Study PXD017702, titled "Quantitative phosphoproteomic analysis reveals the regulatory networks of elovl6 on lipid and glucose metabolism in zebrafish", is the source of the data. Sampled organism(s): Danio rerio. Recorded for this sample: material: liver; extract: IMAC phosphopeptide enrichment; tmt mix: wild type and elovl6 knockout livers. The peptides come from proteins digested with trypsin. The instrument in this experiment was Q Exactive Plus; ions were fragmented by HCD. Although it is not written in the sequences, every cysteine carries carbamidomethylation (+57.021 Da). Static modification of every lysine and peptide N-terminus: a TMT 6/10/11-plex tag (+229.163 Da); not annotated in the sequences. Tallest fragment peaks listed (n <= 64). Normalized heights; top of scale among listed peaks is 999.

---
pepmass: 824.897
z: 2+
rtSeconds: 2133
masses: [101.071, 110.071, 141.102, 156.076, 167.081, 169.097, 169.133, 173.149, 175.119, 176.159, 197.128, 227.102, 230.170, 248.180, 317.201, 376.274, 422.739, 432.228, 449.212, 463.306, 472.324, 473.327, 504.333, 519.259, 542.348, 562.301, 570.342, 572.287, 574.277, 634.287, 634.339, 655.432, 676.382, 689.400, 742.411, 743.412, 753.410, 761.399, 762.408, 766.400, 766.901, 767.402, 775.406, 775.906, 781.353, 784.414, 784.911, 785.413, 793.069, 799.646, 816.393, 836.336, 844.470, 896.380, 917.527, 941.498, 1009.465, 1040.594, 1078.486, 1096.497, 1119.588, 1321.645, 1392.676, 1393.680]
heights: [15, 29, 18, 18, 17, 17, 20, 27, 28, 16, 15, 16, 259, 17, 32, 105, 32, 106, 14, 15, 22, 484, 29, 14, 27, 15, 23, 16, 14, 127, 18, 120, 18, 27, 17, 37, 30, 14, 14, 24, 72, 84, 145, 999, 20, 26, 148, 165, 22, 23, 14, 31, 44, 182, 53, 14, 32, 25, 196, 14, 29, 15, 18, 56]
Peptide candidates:
  SDSDFDLS[Phospho]PK | 99%
Theoretical neutral mass: 1647.7799 Da | Bond coverage: 9 of 9 | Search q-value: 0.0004 | Order not fixed by the main ion series: none
Peaks accounted for: 230.170 intact tag, 317.201 b1, 376.274 y1, 432.228 b2, 473.327 y2, 519.259 b3, 542.348 y3-H3PO4, 634.287 b4, 655.432 y4-H3PO4, 753.410 y4, 775.906 prec-H3PO4++, 781.353 b5, 896.380 b6, 917.527 y6-H3PO4, 1009.465 b7, 1078.486 b8-H3PO4, 1119.588 y8-H3PO4